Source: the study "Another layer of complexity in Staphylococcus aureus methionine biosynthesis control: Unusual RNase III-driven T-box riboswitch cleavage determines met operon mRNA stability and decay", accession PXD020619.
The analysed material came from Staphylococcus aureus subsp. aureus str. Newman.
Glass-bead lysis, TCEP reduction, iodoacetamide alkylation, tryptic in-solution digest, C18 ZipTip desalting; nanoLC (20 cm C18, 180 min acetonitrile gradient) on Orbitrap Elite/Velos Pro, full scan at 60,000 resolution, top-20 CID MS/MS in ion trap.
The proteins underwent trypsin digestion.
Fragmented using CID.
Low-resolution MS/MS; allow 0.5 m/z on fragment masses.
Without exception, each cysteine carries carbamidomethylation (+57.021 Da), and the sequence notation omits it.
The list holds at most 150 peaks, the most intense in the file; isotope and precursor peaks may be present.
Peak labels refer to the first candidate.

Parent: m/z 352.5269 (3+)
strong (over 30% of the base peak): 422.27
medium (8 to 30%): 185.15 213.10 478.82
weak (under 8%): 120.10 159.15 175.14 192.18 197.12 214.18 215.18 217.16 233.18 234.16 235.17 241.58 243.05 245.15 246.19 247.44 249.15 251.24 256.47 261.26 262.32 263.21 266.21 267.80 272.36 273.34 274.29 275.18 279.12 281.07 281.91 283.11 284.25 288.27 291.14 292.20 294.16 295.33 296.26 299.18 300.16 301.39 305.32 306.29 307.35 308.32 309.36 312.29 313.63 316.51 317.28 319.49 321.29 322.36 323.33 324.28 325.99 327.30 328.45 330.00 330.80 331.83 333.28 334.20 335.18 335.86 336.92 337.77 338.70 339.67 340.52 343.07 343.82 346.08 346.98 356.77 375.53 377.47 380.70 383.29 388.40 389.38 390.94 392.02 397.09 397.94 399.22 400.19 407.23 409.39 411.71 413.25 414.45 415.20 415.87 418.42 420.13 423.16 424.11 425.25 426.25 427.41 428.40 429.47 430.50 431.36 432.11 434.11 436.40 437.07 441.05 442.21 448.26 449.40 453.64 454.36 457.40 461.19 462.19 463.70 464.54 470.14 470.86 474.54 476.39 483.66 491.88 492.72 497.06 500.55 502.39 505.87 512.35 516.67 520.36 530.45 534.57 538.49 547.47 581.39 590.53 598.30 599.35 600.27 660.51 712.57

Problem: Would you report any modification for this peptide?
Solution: No modification to report.

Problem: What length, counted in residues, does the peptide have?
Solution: Its length is 9 residues.

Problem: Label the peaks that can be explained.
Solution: 185.15: a2, 213.10: b2, 413.25: y7-H2O++, 422.27: y7++, 478.82: y8++, 599.35: y5, 600.27: y5 isotope

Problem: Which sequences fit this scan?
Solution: VLMLSEHAR
Estimated confidence: 99%